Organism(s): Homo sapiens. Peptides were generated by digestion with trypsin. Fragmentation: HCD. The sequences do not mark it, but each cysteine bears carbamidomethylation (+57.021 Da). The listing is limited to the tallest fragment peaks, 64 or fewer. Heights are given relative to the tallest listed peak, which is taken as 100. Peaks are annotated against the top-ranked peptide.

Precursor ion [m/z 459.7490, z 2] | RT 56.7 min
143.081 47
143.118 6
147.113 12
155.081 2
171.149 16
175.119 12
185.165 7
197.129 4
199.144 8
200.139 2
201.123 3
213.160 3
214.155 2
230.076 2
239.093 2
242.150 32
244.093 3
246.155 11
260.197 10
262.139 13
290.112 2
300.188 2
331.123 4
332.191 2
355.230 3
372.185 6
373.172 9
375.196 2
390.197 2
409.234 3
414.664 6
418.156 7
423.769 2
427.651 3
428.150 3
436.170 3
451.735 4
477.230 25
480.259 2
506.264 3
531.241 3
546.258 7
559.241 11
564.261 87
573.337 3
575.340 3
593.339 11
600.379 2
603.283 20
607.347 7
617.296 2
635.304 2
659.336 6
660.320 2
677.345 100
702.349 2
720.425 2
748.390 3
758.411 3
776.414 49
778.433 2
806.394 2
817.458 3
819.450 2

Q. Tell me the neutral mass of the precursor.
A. 917.483 Da = 2 × (m/z − 1.00728).

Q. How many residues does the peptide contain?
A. Peptide length = 8 residues.

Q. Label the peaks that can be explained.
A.
y1 +K: 147.113
y2 +D: 262.139
y3 +Q: 390.197
y4 +S: 477.230
y5 +S: 564.261
y6 +L: 677.345
y7 +V: 776.414
b1 +[Carbamyl]-V: 143.081
b2 +V: 242.150
b3 +L: 355.230
y3-H2O: 372.185
y3-NH3: 373.172
y6-H2O: 659.336
y6-NH3: 660.320
a2: 214.155
VL-CO internal: 185.165
LS internal: 201.123
VL internal: 213.160
QD internal: 244.093
SQD internal: 331.123
SSQD internal: 418.156

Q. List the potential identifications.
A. [Carbamyl]-VVLSSQDK
How sure: secure, 99%
Other candidates: none

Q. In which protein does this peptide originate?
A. BOS complex subunit NOMO1 (NOMO1, Q15155), residues 431 to 438; the same sequence is also encoded elsewhere (other genes: 2).

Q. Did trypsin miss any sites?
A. No missed cleavages.